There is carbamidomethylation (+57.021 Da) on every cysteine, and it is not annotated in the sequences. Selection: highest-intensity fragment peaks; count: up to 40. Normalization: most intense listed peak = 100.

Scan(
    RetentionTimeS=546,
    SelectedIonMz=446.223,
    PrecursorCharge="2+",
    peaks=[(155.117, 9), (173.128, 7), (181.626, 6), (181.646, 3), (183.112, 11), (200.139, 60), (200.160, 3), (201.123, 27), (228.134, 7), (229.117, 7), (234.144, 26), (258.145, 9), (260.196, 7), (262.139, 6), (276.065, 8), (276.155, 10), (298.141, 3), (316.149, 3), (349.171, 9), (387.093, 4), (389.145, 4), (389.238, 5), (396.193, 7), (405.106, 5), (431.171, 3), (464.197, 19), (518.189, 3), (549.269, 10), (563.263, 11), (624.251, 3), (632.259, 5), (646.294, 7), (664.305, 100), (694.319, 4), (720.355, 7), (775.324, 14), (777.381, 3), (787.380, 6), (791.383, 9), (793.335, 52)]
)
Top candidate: NITVDDSK 99%
Calculated monoisotopic mass: 890.4345 Da
Matched intensity: 37%
Backbone bonds with an ion: 5 of 7
Protein's organism: Saccharomyces cerevisiae
Measured neutral mass: 890.431 Da
Stretches of unproven order: N1-I2, S7-K8
Fragment assignments:
- 173.13: int TV-CO
- 183.11: int TV-H2O
- 200.14: a2
- 201.12: int TV
- 228.13: b2
- 234.14: y2
- 298.14: int TVD-H2O
- 316.15: int TVD
- 349.17: y3
- 464.20: y4
- 563.26: y5

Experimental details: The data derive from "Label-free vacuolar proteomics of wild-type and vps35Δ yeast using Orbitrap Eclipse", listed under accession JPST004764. The sample was sourced from Saccharomyces cerevisiae. Conditions of this sample: strain: BY4741; material: isolated vacuoles; genotype: vps35 deletion; time: stationary phase. Protein cleavage by trypsin. Instrument and fragmentation method: Orbitrap Eclipse, HCD.